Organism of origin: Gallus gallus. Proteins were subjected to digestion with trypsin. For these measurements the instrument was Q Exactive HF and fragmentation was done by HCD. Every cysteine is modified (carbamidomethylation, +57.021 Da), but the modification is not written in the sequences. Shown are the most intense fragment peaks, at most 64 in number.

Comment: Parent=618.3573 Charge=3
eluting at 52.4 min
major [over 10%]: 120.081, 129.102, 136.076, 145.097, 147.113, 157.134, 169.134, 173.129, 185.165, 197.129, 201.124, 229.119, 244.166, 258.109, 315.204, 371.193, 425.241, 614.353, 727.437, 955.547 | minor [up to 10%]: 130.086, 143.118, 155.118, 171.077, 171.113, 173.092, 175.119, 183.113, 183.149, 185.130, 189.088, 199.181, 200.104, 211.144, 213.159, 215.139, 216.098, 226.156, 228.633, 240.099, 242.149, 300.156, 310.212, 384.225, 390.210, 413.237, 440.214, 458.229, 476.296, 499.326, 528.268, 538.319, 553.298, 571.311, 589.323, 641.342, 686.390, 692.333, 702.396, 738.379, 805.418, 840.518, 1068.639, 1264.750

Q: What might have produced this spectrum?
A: SISTSLPVLDLIDAIAPK, very high, 99%

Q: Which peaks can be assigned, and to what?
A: 147.113 (y1); 244.166 (y2); 315.204 (y3); 499.326 (y5); 614.353 (y6); 727.437 (y7); 840.518 (y8); 955.547 (y9); 1068.639 (y10); 1264.750 (y12); 201.124 (b2); 589.323 (b6); 129.102 (y1-H2O); 130.086 (y1-NH3); 226.156 (y2-H2O); 183.113 (b2-H2O); 371.193 (b4-H2O); 458.229 (b5-H2O); 571.311 (b6-H2O); 173.129 (a2); 157.134 (int AI-CO); 169.134 (int PV-CO); 171.077 (int ST-H2O); 183.149 (int LP-CO); 185.130 (int AI); 185.165 (int VL-CO); 189.088 (int ST); 197.129 (int PV); 211.144 (int LP); 213.159 (int VL); 229.119 (int LD); 300.156 (int IDA); 310.212 (int LPV); 413.237 (int LIDA); 425.241 (int PVLD)

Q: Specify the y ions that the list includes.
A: y1, y2, y3, y5, y6, y7, y8, y9, y10 and y12.

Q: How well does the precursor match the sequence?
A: The expected m/z is 618.3592, making the error -3.1 ppm.